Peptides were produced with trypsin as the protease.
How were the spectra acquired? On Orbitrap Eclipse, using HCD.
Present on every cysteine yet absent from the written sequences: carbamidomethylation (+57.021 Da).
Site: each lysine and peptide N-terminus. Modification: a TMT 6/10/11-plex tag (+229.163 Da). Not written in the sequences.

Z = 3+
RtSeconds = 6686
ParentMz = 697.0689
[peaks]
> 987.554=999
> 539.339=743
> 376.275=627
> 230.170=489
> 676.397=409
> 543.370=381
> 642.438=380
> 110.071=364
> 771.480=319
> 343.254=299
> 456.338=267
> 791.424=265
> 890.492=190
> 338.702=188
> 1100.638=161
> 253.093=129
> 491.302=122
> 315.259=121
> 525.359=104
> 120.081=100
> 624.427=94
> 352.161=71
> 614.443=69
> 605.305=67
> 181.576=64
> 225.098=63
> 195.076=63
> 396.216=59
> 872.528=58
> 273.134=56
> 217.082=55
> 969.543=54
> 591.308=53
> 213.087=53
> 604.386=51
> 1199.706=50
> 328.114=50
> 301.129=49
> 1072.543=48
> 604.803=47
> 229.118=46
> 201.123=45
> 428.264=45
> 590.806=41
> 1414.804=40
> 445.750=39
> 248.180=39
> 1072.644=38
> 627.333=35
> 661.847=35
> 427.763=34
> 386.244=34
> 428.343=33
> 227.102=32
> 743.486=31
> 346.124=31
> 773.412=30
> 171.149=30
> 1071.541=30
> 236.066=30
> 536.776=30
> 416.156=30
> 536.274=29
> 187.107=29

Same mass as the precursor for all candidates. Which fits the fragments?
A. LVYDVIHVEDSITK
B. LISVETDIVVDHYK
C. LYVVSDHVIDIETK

B, that is, LISVETDIVVDHYK. Matched b and y ions per candidate: 2 for A, 17 for B and 2 for C.

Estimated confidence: firm, 99%
What each peak is: 987.554 b(7); 539.339 y(2); 376.275 y(1); 230.170 cleaved tag; 676.397 y(3); 543.370 b(3); 642.438 b(4); 110.071 imm(H); 771.480 b(5); 343.254 b(1); 456.338 b(2); 791.424 y(4); 890.492 y(5); 338.702 y(3)++; 1100.638 b(8); 253.093 int. DH; 315.259 a(1); 525.359 b(3)-H2O; 624.427 b(4)-H2O; 352.161 int. VDH; 614.443 a(4); 225.098 int. DH-CO; 396.216 y(4)++; 872.528 b(6); 273.134 int. HY-CO; 217.082 int. TD; 969.543 b(7)-H2O; 1199.706 b(9); 328.114 int. ETD-H2O; 301.129 int. HY; 229.118 int. VE; 201.123 int. IS; 445.750 y(5)++; 1072.644 a(8); 428.343 a(2); 743.486 a(5); 346.124 int. ETD; 773.412 y(4)-H2O; 416.156 int. DHY; 187.107 int. SV